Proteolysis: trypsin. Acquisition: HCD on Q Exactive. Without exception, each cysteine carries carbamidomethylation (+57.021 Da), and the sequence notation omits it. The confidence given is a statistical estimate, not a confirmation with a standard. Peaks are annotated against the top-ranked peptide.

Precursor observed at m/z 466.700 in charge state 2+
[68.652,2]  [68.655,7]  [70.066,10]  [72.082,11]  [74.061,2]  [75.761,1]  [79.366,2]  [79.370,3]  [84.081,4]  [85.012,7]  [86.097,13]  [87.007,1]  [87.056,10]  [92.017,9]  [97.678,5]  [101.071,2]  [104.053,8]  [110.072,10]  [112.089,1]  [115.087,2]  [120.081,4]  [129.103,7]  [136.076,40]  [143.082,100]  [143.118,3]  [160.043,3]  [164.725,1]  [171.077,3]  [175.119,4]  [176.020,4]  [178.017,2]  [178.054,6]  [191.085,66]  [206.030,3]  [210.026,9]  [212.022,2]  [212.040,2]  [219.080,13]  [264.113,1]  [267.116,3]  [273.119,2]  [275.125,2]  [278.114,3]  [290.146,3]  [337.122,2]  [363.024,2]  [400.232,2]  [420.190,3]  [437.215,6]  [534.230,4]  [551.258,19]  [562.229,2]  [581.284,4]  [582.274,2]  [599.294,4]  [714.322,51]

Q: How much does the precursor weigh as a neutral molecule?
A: 931.385 Da, i.e. (m/z − 1.00728) × 2.

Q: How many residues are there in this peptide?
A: The peptide has 7 residues.

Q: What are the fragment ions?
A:
mz,ion
290.146,y2
437.215,y3
551.258,y4
714.322,y5
219.080,b2
273.119,y2-NH3
420.190,y3-NH3
534.230,y4-NH3
191.085,a2
278.114,internal YN
581.284,internal YNFR
87.056,imm. N
104.053,imm. M
112.089,imm. R-NH3
120.081,imm. F
136.076,imm. Y

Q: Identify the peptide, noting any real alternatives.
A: SMYNFRD
Est. probability: 95%

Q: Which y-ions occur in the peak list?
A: y2, y3, y4 and y5.

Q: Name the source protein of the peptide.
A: Uncharacterized protein (LtaPh_3543600, A0A640KT76, Leishmania tarentolae), residues 543 to 549.

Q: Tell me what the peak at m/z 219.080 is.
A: The ion b2 accounts for m/z 219.080: the first 2 residues (SM), charge 1+.